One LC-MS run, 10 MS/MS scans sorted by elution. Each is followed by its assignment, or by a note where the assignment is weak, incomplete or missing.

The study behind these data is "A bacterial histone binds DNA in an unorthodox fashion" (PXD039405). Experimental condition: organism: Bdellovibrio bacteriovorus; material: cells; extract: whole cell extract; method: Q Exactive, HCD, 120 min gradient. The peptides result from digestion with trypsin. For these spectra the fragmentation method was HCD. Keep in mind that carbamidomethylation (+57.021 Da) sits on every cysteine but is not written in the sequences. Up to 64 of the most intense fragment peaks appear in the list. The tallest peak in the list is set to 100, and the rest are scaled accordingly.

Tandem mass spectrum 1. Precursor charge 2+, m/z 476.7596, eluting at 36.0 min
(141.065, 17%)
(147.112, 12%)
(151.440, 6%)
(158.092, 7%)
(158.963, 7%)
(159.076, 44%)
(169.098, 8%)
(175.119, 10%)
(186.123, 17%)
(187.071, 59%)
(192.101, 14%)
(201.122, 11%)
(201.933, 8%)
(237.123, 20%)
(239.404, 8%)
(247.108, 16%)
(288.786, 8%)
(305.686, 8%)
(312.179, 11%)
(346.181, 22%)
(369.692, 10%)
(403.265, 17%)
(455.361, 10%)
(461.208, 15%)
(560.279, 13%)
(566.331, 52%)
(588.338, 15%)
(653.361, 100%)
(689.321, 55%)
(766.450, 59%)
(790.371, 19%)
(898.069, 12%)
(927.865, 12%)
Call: EGLYSQKK
Confidence in the match: about even, 40%
Neutral mass: 951.505 Da
Fragment assignments:
(141.065, 17%) unknown
(147.112, 12%) y1
(151.440, 6%) unknown
(158.092, 7%) unknown
(158.963, 7%) unknown
(159.076, 44%) a2
(169.098, 8%) unknown
(175.119, 10%) unknown
(186.123, 17%) unknown
(187.071, 59%) b2
(192.101, 14%) unknown
(201.122, 11%) unknown
(201.933, 8%) unknown
(237.123, 20%) unknown
(239.404, 8%) unknown
(247.108, 16%) unknown
(288.786, 8%) unknown
(305.686, 8%) unknown
(312.179, 11%) unknown
(346.181, 22%) unknown
(369.692, 10%) unknown
(403.265, 17%) y3
(455.361, 10%) unknown
(461.208, 15%) unknown
(560.279, 13%) unknown
(566.331, 52%) unknown
(588.338, 15%) unknown
(653.361, 100%) y5
(689.321, 55%) unknown
(766.450, 59%) y6
(790.371, 19%) unknown
(898.069, 12%) unknown
(927.865, 12%) unknown

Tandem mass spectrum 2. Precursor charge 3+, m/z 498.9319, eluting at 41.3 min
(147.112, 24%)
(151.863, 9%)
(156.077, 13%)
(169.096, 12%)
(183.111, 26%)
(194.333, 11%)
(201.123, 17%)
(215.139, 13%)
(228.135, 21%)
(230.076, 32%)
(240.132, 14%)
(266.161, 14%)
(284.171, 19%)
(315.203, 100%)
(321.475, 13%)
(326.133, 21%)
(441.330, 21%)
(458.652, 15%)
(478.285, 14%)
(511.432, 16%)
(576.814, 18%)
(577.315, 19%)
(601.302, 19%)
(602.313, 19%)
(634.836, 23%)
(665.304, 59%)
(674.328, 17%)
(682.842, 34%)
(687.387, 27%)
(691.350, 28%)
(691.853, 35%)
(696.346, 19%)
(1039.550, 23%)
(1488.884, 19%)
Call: no peptide assigned
Neutral mass: 1493.774 Da

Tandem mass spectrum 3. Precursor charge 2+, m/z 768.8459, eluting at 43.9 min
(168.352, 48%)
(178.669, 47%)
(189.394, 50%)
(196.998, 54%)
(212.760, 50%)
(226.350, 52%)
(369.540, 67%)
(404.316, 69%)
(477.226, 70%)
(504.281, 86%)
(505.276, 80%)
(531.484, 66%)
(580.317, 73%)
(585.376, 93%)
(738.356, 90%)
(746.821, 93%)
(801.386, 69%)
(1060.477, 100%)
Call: unknown
Neutral mass: 1535.677 Da

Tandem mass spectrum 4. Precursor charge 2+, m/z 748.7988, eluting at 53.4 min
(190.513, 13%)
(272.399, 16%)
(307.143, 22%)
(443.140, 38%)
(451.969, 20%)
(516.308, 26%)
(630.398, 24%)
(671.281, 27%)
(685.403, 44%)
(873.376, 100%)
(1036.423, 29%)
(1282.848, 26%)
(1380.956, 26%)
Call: EDDTYTTYNSCK
Confidence in the match: highly likely, 90%
Molecular formula: C61H89N15O27S
Share of listed intensity explained: 53%
Neutral mass: 1495.583 Da
Fragment assignments:
(190.513, 13%) unknown
(272.399, 16%) unknown
(307.143, 22%) y2
(443.140, 38%) b4-H2O
(451.969, 20%) unknown
(516.308, 26%) unknown
(630.398, 24%) unknown
(671.281, 27%) y5
(685.403, 44%) unknown
(873.376, 100%) y7
(1036.423, 29%) y8
(1282.848, 26%) unknown
(1380.956, 26%) unknown

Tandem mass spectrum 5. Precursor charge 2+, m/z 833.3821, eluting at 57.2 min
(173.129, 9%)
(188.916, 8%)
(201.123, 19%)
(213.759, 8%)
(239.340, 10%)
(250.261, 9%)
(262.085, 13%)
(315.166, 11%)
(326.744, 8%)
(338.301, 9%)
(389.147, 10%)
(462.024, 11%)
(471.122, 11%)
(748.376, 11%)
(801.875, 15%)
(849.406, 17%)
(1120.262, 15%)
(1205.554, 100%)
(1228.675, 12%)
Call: no reliable match
Neutral mass: 1664.750 Da

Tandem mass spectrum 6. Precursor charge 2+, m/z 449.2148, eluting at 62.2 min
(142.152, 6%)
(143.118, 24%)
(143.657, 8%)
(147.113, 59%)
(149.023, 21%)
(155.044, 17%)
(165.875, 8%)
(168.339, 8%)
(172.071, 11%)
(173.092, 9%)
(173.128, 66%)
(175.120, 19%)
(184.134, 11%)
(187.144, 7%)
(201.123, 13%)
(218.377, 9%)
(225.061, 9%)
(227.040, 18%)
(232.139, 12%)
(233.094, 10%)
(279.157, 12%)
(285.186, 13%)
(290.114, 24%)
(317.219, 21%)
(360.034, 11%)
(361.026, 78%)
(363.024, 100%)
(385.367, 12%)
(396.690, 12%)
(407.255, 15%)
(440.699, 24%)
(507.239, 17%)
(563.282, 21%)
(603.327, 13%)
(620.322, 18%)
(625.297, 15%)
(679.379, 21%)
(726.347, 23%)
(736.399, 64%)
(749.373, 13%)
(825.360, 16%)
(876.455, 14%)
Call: no peptide assigned
Neutral mass: 896.415 Da

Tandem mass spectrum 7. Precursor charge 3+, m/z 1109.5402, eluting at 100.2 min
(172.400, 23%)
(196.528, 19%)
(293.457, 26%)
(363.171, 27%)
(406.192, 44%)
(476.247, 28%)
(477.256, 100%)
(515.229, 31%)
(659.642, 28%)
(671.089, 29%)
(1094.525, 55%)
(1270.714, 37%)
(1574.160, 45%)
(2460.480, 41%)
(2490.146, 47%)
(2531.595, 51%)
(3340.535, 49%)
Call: unidentified
Neutral mass: 3325.599 Da

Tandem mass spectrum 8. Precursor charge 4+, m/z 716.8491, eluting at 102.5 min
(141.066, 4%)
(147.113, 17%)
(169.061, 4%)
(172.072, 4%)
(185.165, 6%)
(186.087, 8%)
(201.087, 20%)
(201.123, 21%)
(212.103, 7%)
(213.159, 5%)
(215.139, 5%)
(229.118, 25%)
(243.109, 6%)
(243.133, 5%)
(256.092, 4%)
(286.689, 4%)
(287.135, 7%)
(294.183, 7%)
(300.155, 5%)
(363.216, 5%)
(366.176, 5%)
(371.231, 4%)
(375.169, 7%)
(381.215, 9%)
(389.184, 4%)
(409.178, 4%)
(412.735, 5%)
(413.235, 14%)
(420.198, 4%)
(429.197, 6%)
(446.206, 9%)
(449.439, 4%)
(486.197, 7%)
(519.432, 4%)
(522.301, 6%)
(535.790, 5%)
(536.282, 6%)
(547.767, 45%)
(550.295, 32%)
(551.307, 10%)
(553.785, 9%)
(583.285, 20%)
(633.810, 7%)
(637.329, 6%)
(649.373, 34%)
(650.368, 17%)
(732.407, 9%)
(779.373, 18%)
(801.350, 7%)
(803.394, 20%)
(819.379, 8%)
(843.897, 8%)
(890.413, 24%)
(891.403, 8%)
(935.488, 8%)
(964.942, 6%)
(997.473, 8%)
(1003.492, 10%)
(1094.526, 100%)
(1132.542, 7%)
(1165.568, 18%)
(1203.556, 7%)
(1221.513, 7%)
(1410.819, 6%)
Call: no reliable match
Neutral mass: 2863.367 Da

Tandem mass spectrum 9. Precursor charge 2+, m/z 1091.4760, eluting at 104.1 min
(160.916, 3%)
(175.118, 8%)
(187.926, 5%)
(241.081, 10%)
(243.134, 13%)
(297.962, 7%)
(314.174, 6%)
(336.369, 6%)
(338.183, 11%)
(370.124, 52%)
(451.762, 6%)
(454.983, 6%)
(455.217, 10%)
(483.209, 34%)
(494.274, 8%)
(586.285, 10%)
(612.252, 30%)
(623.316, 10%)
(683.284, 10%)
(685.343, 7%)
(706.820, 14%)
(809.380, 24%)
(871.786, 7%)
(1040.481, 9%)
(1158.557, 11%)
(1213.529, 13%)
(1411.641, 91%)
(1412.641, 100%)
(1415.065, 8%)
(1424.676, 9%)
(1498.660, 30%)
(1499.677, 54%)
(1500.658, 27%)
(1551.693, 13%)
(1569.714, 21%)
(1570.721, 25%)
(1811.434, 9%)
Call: none found
Neutral mass: 2180.937 Da

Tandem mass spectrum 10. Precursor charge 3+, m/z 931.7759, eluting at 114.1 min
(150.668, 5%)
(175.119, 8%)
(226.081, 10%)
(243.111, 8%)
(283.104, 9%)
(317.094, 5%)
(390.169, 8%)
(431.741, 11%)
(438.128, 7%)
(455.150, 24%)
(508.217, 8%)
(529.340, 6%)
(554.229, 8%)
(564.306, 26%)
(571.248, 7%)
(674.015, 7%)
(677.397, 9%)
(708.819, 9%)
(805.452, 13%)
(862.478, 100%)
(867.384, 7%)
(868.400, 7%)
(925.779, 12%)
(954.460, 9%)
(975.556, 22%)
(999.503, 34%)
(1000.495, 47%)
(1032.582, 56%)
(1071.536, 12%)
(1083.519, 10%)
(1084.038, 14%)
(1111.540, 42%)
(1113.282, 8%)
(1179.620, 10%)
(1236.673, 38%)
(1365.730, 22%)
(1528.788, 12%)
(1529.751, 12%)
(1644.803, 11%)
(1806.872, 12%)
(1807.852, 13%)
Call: unknown
Neutral mass: 2792.306 Da